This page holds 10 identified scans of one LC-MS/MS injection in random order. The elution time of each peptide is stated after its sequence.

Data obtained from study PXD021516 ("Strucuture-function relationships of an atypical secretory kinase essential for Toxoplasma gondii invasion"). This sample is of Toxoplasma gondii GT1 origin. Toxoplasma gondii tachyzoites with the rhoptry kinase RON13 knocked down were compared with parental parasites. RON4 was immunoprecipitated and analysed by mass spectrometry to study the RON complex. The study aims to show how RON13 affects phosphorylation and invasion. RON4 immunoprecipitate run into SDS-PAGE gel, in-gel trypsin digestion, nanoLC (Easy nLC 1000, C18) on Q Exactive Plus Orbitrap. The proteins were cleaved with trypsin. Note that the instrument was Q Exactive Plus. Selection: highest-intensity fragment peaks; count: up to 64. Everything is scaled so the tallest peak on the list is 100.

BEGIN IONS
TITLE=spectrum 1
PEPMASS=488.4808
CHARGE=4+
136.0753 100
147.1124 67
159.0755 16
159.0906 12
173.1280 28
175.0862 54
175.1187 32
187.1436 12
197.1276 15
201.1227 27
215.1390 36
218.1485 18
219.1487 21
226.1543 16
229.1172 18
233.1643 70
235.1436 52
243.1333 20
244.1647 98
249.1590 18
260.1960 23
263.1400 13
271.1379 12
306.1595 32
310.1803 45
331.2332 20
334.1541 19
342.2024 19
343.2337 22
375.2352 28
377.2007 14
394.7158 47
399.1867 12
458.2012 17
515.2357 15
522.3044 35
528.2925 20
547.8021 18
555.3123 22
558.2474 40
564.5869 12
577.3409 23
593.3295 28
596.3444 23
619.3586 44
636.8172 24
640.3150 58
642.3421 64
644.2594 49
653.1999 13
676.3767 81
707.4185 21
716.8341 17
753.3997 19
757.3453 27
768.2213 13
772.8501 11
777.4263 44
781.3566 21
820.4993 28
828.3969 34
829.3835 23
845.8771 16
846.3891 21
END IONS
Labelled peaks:
175.1187  y1
233.1643  a2
310.1803  y5^2+
375.2352  y3
522.3044  y4
619.3586  y5
636.8172  y11^2+
676.3767  y6
716.8341  y12^2+
772.8501  y13-NH3^2+
777.4263  y7
781.3566  y13^2+
845.8771  y14^2+
ID: FLEEC[Carbamidomethyl]HDDKTGPFSLR [secure]
RT: 38.1 min

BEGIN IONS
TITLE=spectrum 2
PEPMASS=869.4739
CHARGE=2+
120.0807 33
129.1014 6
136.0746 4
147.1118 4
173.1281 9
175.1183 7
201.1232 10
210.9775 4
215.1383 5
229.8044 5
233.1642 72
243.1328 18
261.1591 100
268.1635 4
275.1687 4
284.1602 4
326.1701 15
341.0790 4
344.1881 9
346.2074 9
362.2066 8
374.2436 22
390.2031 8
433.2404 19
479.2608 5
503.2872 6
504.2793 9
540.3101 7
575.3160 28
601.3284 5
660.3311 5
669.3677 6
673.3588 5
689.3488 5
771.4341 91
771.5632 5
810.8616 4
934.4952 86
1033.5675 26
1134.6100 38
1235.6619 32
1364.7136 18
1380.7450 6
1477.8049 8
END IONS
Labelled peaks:
120.0807  F immonium
129.1014  y1-H2O
136.0746  Y immonium
147.1118  y1
173.1281  internal TV-CO
201.1232  internal TV
215.1383  internal LE-CO
233.1642  a2
243.1328  internal LE
261.1591  b2
268.1635  internal PVA
275.1687  y3
346.2074  y4
374.2436  b3
390.2031  internal FLE
433.2404  y5
503.2872  b4
504.2793  y6
575.3160  y7
771.4341  y9
934.4952  y10
1033.5675  y11
1134.6100  y12
1235.6619  y13
1364.7136  y14
1477.8049  y15
ID: LFLETTVYPVAASAAGK [secure]
RT: 47.4 min

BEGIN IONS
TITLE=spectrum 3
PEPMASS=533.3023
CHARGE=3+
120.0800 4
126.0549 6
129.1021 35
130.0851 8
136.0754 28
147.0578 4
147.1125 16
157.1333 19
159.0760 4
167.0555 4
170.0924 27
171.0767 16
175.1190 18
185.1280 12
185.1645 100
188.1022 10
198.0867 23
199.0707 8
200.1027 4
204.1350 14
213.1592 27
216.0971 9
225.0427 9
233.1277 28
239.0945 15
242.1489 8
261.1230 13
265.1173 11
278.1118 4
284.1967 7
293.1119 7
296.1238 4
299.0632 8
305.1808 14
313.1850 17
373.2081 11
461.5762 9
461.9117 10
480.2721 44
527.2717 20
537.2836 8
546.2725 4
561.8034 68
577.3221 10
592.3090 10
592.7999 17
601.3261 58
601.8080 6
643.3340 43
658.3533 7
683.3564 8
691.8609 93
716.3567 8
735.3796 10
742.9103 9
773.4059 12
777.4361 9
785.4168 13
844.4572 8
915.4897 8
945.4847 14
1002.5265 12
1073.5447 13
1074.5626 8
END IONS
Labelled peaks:
129.1021  y1-H2O
130.0851  y1-NH3
147.1125  y1
185.1645  a2
204.1350  y2
213.1592  b2
284.1967  b3
305.1808  y3
313.1850  internal AIQ
537.2836  y11^2+
592.3090  y12-H2O^2+
592.7999  y12-NH3^2+
601.3261  y6
716.3567  y7
742.9103  y15^2+
844.4572  y8
915.4897  y9
1002.5265  y10
1073.5447  y11
ID: LVAIQASAKDPAQTGK [secure]
RT: 26.0 min

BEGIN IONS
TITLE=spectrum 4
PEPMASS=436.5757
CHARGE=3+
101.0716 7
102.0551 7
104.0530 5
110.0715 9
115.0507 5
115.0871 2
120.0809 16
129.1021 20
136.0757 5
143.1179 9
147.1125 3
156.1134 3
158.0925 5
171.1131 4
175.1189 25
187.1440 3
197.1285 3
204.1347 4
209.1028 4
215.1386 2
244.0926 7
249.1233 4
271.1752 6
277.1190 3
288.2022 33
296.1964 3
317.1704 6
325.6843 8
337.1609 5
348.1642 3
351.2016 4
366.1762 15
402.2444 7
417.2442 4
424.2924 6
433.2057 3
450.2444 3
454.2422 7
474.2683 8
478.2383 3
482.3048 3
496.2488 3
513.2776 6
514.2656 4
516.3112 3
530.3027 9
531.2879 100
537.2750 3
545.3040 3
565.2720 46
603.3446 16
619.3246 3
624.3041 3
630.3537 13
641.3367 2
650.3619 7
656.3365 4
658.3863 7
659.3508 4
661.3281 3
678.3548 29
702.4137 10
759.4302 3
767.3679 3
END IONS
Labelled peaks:
101.0716  Q immonium
102.0551  E immonium
110.0715  H immonium
115.0507  internal GG
158.0925  y1-NH3
175.1189  y1
209.1028  internal HA
244.0926  internal GGE
271.1752  y2-NH3
288.2022  y2
337.1609  internal HAQ
348.1642  b3-H2O
366.1762  b3
417.2442  y3
450.2444  internal LHAQ
474.2683  y4
513.2776  y5-H2O
514.2656  y5-NH3
531.2879  y5
537.2750  a5
565.2720  b5
630.3537  y6
650.3619  a6
661.3281  b6-NH3
678.3548  b6
ID: DLHAQLVGGELR [secure]
RT: 35.4 min

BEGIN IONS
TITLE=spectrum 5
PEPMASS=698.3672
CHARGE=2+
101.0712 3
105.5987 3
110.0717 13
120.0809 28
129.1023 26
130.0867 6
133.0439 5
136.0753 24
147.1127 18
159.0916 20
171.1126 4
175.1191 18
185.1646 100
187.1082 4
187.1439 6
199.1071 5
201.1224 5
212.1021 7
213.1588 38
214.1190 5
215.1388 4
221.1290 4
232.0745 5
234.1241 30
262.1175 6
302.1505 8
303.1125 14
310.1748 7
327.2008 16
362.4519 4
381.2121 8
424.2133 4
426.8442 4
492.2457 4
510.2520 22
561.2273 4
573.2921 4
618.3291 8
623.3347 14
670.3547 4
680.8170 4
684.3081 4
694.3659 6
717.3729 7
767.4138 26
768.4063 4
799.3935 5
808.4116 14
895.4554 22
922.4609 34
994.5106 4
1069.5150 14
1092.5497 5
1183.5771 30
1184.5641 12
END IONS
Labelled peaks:
120.0809  F immonium
129.1023  y1-H2O
130.0867  y1-NH3
136.0753  Y immonium
147.1127  y1
185.1646  a2
213.1588  b2
214.1190  internal VN
234.1241  internal NF-CO
262.1175  internal NF
310.1748  y2
327.2008  b3
381.2121  y3
492.2457  y4-H2O
510.2520  y4
623.3347  y5
694.3659  y6
808.4116  y7
922.4609  y8
1069.5150  y9
1183.5771  y10
ID: LVNFNNAIEAYK [secure]
RT: 42.9 min

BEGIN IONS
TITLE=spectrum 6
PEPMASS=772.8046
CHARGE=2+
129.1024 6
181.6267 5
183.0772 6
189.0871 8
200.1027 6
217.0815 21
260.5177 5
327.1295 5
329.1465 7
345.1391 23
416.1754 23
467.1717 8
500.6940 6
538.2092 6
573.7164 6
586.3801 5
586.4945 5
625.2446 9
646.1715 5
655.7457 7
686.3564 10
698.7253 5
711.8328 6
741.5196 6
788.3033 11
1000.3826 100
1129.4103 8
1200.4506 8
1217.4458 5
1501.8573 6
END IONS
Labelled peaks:
129.1024  y1-H2O
189.0871  a2
200.1027  internal QA
217.0815  b2
327.1295  b3-H2O
329.1465  internal EQA
345.1391  b3
416.1754  b4
467.1717  y3
500.6940  y8^2+
538.2092  y4
625.2446  y5
788.3033  y6
1000.3826  y8
1200.4506  y10
ID: SEQAEPDYSAC[Carbamidomethyl]C[Carbamidomethyl]K [secure]
RT: 22.3 min

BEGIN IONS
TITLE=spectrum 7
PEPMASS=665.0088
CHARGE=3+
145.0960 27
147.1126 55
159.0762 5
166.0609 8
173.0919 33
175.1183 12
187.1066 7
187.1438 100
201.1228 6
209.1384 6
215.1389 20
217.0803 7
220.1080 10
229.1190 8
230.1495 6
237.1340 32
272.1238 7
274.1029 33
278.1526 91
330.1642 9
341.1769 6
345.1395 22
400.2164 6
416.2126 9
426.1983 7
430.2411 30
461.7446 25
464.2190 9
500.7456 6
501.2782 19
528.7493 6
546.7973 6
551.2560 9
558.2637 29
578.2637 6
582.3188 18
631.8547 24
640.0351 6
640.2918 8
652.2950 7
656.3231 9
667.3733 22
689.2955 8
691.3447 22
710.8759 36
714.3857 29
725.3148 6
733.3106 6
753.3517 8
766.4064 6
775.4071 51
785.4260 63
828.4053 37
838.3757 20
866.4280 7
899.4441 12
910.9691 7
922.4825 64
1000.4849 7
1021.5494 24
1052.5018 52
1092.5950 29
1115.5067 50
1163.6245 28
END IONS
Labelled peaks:
145.0960  a2
159.0762  internal TG
173.0919  b2
175.1183  y1
201.1228  internal VE-CO
209.1384  internal VH-CO
217.0803  internal ES
229.1190  internal VE
237.1340  internal VH
272.1238  internal GDV
274.1029  internal TGD
345.1395  b4
426.1983  b5-H2O
430.2411  y4
461.7446  y9^2+
501.2782  y5
546.7973  y11^2+
582.3188  y12^2+
631.8547  y13^2+
667.3733  y14^2+
710.8759  y15^2+
714.3857  y7
766.4064  y16-H2O^2+
775.4071  y16^2+
785.4260  y8
910.9691  y19^2+
922.4825  y9
1021.5494  y10
1092.5950  y11
1163.6245  y12
ID: ATGDVESAVAAVHANVAPGTR [secure]
RT: 37.6 min

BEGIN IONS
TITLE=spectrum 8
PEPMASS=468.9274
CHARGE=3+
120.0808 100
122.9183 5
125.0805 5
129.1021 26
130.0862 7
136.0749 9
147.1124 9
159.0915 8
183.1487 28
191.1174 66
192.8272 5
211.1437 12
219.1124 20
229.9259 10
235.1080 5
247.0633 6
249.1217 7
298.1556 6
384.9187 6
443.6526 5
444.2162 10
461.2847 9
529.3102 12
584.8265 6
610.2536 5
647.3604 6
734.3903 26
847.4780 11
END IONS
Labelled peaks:
120.0808  F immonium
129.1021  y1-H2O
130.0862  y1-NH3
147.1124  y1
159.0915  W immonium
183.1487  internal PL-CO
191.1174  a2
211.1437  internal PL
219.1124  b2
461.2847  y3
529.3102  y8^2+
584.8265  y9-H2O^2+
647.3604  y4
734.3903  y5
847.4780  y6
ID: AFEPLLSWWKK [secure]
RT: 54.0 min

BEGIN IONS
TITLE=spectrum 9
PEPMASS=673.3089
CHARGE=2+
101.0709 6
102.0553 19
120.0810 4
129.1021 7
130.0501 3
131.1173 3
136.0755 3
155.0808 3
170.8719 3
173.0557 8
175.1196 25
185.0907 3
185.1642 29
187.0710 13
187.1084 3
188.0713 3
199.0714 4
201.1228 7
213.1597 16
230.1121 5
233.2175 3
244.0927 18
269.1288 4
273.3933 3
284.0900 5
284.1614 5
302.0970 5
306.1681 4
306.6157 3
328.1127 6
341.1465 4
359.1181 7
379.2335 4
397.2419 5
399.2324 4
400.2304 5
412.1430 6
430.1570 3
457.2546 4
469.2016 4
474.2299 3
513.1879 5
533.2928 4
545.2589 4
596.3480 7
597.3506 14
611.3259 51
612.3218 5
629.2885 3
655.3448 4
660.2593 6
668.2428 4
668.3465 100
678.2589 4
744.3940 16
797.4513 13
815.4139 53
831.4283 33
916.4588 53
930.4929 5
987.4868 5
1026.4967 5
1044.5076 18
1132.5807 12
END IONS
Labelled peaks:
102.0553  E immonium
120.0810  F immonium
155.0808  internal GP
173.0557  b2
175.1196  y1
187.0710  internal GE
230.1121  internal GAT
244.0927  internal GEG
284.0900  b3-H2O
302.0970  b3
306.1681  y7^2+
359.1181  b4
400.2304  y4
412.1430  b5-H2O
430.1570  b5
457.2546  y5
513.1879  b6-H2O
611.3259  y7
660.2593  b7-H2O
668.3465  y8
815.4139  y9
916.4588  y10
987.4868  y11
1026.4967  y12-H2O
1044.5076  y12
ID: DGEGATFGPGGPGAR [secure]
RT: 28.7 min

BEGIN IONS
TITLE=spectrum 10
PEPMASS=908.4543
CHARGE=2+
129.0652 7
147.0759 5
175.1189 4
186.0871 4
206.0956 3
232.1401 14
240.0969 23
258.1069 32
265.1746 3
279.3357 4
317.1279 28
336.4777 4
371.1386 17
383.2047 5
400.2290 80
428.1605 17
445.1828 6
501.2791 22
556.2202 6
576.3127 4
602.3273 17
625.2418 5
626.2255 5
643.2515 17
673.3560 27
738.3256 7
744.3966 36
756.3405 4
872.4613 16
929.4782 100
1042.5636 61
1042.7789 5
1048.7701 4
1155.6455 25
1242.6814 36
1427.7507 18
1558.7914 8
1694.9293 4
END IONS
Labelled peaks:
129.0652  internal AG
175.1189  y1
186.0871  internal GQ
232.1401  y2
240.0969  b2-H2O
258.1069  b2
317.1279  internal QMG
371.1386  b3-H2O
383.2047  y4-NH3
400.2290  y4
428.1605  b4-H2O
445.1828  internal QMGQ
501.2791  y5
556.2202  b5-H2O
602.3273  y6
643.2515  b6-H2O
673.3560  y7
744.3966  y8
756.3405  b7-H2O
872.4613  y9
929.4782  y10
1042.5636  y11
1155.6455  y12
1242.6814  y13
1427.7507  y15
1558.7914  y16
ID: EQMGQSLLGQAATTPAGR [secure]
RT: 37.7 min